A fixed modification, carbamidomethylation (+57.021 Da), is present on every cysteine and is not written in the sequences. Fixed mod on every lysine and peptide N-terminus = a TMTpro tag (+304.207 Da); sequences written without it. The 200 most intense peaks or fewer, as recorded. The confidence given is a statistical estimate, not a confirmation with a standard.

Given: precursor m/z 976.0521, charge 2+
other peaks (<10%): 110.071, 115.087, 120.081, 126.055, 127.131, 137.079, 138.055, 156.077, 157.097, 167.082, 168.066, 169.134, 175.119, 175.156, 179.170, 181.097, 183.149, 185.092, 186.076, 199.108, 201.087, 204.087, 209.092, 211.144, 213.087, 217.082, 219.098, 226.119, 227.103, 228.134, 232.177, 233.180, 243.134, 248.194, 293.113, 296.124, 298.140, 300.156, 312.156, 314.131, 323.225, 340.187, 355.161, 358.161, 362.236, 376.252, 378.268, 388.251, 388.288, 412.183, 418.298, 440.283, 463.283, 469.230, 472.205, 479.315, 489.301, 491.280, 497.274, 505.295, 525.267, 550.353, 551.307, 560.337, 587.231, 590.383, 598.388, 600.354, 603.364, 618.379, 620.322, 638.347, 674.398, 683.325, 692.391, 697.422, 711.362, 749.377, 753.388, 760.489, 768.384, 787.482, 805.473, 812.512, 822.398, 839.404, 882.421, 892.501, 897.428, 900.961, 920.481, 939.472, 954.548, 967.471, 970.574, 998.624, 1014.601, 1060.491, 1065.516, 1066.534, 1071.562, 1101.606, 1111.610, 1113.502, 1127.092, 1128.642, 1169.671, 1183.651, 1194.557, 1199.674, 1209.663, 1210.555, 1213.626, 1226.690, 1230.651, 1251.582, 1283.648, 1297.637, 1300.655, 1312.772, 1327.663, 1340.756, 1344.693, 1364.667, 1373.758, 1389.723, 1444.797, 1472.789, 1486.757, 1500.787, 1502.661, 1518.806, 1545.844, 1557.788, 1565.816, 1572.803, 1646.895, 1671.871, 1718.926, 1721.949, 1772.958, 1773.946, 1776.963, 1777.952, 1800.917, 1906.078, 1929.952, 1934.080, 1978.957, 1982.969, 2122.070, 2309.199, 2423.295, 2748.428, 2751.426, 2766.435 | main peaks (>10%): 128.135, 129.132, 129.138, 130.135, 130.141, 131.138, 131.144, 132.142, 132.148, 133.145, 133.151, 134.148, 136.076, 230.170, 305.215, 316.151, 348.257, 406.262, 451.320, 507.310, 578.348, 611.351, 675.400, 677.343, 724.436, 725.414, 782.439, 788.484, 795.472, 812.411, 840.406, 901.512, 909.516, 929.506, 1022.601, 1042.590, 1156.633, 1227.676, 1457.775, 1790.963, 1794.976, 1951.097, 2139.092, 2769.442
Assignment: TTAFGFLNALCK [99%]
Mods: only the fixed ones
Molecular formula: C77[13C]14H145N17[15N]4O23S
Calculated monoisotopic mass: 1950.0894 Da
Precursor error: +0.1 ppm
Cleavages seen: 11 of 11
From protein: Synaptic vesicle glycoprotein 2A (Sv2a, Q02563)
Precursor neutral mass: 1950.090 Da
Fragment annotation: {"1951.097": "parent", "128.135": "reporter ion", "134.148": "reporter ion", "133.145": "reporter ion", "129.132": "reporter ion", "130.141": "reporter ion", "131.144": "reporter ion", "130.135": "reporter ion", "129.138": "reporter ion", "132.148": "reporter ion", "133.151": "reporter ion", "131.138": "reporter ion", "132.142": "reporter ion", "611.351": "y2", "1227.676": "b9", "929.506": "b6", "451.320": "y1", "578.348": "b3", "909.516": "y5", "725.414": "b4", "1156.633": "b8", "782.439": "b5", "1042.590": "b7", "795.472": "y4", "406.262": "b1", "305.215": "intact tag", "724.436": "y3", "1022.601": "y6", "507.310": "b2", "901.512": "a6", "1340.756": "b10", "1373.758": "y9", "1226.690": "y8", "697.422": "a4", "550.353": "a3", "1545.844": "y11", "120.081": "immonium F", "1169.671": "y7", "1444.797": "y10", "1500.787": "b11", "560.337": "b3-H2O", "1014.601": "a7", "378.268": "a1", "1128.642": "a8", "489.301": "b2-H2O", "1199.674": "a9", "1209.663": "b9-H2O", "479.315": "a2", "1472.789": "a11", "127.131": "reporter ion"}

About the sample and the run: The sample under study is from Rattus norvegicus. Sample conditions: material: hippocampus; time: aged (70 weeks old at start); tmt mix: ethanol gavage and water gavage rats; fraction: 3. Digestion: trypsin. Instrument for these spectra: Q Exactive HF.